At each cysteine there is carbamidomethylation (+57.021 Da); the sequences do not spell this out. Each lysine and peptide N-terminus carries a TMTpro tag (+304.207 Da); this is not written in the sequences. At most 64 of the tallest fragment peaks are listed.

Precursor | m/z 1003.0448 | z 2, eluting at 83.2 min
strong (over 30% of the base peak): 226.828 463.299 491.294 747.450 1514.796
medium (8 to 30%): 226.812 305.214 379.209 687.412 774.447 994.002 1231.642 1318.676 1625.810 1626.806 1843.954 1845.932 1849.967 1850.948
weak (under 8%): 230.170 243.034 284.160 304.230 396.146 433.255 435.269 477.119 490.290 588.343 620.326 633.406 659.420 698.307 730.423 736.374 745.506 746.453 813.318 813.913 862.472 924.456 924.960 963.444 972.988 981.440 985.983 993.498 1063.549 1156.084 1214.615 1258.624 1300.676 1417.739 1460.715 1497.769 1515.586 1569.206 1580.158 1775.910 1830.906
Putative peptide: WPVSPASNDNVVFLR - 99%
Monoisotopic mass: 2004.0754 Da | Precursor error: -0.2 ppm | Bond coverage: 9 of 14 | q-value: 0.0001 | Protein match: VOC domain-containing protein (Bd3632, Q6MHB8) | Position in protein: 35-49 | Order not shown by the fragments: P5-A6, S7-N8, F13-R15
Fragment ions: y(3)+ 435.269 | y(5)+ 633.406 | y(6)+ 747.450 | y(7)+ 862.472 | y(9)+ 1063.549 | y(11)+ 1231.642 | y(12)+ 1318.676 | y(13)+ 1417.739 | y(14)+ 1514.796 | b(1)+ 491.294 | b(2)+ 588.343 | b(3)+ 687.412 | b(4)+ 774.447 | b(9)+ 1258.624 | y(6)-NH3+ 730.423 | y(11)-NH3+ 1214.615 | y(12)-H2O+ 1300.676 | y(14)-NH3+ 1497.769 | a(1)+ 463.299 | a(3)+ 659.420 | a(4)+ 746.453 | int(PVS) 284.160 | tag ion 305.214

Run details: Species sampled: Bdellovibrio bacteriovorus HD100. Recorded for this sample: strain: HD100 and K-12 MG1655; material: cell pellet; genotype: wild type; medium: Ca/HEPES buffer. Digestion was done with trypsin. The instrument used was Orbitrap Fusion Lumos.